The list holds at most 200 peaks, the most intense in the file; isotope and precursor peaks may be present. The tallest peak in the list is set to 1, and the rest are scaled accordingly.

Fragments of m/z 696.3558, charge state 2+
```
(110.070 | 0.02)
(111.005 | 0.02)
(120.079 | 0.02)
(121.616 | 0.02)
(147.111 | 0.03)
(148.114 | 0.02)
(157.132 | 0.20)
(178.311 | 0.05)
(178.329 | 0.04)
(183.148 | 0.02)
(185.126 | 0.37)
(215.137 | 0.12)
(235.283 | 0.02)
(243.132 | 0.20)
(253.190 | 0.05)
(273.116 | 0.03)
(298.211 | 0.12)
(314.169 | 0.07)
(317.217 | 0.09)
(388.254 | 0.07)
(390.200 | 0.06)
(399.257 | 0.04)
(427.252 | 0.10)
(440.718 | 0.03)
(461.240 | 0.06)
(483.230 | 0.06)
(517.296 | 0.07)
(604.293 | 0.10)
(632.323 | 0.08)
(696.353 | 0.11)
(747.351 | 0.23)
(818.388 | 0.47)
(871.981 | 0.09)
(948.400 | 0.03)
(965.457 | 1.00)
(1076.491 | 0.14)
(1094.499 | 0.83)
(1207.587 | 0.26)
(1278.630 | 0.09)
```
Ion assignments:
mz,ion
147.111,y1+ +K
317.217,y3+ +GL
388.254,y4+ +A
517.296,y5+ +E
632.323,y6+ +D
747.351,y7+ +D
818.388,y8+ +A
965.457,y9+ +F
483.230,y9++
1094.499,y10+ +E
1207.587,y11+ +I
604.293,y11++
1278.630,y12+ +A
185.126,b2+ +LA
298.211,b3+ +I
427.252,b4+ +E
1076.491,y10-H2O+
157.132,a2+
399.257,a4+
696.353,precursor++
215.137,int. IE-CO
243.132,int. IE
314.169,int. AIE
390.200,int. IEF
461.240,int. AIEF
120.079,imm. F
Best match: LAIEFADDEAGLK, near certain, 99%
Formula: C62H98N14O22
Matched intensity: 92%
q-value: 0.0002
Neutral mass: 1390.697 Da

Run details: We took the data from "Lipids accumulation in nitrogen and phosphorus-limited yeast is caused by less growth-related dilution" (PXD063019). The study covers Yarrowia lipolytica and Rhodotorula toruloides. Recorded for this sample: strain: IFO0880; material: cells; method: label-free data-dependent acquisition, Orbitrap Fusion Lumos. Cleavage enzyme: trypsin. Precursors were fragmented using HCD.